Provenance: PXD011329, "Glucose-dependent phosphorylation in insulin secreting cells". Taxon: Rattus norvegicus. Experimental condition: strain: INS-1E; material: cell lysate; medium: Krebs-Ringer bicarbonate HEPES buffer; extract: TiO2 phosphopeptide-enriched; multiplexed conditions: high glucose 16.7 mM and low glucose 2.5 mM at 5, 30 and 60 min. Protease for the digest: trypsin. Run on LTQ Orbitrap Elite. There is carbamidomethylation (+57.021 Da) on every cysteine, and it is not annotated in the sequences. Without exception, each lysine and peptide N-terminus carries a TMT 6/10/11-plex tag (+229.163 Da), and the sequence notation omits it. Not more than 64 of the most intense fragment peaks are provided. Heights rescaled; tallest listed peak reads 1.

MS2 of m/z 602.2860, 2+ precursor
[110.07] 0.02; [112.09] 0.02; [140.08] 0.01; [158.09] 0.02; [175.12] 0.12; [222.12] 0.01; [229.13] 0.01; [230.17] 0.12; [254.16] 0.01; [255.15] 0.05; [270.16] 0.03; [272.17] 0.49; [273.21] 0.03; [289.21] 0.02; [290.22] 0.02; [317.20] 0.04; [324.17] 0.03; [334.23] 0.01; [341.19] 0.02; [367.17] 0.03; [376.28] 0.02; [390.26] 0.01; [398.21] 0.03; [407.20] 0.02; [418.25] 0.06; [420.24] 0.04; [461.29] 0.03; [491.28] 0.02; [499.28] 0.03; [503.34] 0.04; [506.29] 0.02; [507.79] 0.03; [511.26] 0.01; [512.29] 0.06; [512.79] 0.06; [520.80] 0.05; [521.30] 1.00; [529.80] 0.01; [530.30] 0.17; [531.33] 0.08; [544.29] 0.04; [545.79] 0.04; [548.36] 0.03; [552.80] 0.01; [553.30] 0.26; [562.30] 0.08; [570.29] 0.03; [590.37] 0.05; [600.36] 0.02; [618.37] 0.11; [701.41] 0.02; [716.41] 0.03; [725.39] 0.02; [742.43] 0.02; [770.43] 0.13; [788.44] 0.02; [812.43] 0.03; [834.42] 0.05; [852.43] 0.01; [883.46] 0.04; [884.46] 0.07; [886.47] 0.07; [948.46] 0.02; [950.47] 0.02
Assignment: STLSM(+15.99)S(+79.97)PR
P(correct): 99%
Close rivals: none
Calculated mass: 1202.5569 Da
Error: +0.4 ppm
Explained intensity: 40%
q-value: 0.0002
Organism: Rattus norvegicus
Measured neutral mass: 1202.557 Da
Identified fragments: 112.09 immonium R-NH3; 158.09 y1-NH3+; 175.12 y1+; 230.17 tag ion; 254.16 y2-H2O+; 255.15 y2-NH3+; 272.17 y2+; 289.21 a1+; 317.20 b1+; 341.19 y3-H3PO4+; 390.26 a2+; 418.25 b2+; 503.34 a3+; 531.33 b3+; 553.30 parent-H3PO4++; 570.29 parent-CH4SO++; 590.37 a4+; 600.36 b4-H2O+; 618.37 b4+; 701.41 b5-CH4SO+; 834.42 b6-H3PO4+